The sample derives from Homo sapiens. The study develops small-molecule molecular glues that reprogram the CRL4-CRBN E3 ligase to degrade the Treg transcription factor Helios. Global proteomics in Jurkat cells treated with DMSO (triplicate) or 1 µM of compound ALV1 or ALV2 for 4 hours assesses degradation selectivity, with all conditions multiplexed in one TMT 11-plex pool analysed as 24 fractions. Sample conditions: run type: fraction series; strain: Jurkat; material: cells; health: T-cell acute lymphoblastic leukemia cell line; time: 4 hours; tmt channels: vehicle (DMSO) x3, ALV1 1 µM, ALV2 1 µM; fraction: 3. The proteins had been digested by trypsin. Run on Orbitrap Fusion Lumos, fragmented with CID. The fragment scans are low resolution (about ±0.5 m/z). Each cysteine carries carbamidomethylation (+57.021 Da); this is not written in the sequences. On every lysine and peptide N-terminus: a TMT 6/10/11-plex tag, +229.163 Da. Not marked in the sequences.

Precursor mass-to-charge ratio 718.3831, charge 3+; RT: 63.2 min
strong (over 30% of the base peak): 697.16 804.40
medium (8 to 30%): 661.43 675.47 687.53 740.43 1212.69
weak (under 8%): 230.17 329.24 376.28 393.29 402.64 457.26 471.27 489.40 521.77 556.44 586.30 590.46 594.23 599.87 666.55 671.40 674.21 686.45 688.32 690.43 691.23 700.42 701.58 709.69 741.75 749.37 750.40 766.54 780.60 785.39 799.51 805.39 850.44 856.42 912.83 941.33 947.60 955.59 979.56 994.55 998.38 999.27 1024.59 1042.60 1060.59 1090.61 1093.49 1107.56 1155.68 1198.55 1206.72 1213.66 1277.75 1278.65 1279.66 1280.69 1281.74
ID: VNIN[Deamidated]GGAVSLGHPIGM[Oxidation]SGAR
Assignment confidence: probable, 95%
PTMs: deamidation on N4 and oxidation on M16 | Molecular formula: C88[13C]4H154N27[15N]O29S | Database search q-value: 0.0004 | Protein match: Acetyl-CoA acetyltransferase, mitochondrial (ACAT1, P24752) | Location: 374-393 | Stretches of unproven order: N2-I3, A7-V8, P13-I14, G15-R20
Peak assignments: 329.24 -> b1+ | 471.27 -> y9++ | 594.23 -> y6+ | 599.87 -> y12++ | 671.40 -> b4+ | 675.47 -> b12++ | 780.60 -> b14++ | 785.39 -> b6+ | 799.51 -> y17++ | 804.40 -> y8+ | 805.39 -> y8+ isotope | 955.59 -> b8+ | 1042.60 -> b9+ | 1155.68 -> b10+ | 1198.55 -> y12+ | 1212.69 -> b11+ | 1213.66 -> b11+ isotope | 1280.69 -> y13-NH3+ | 1281.74 -> y13-NH3+ isotope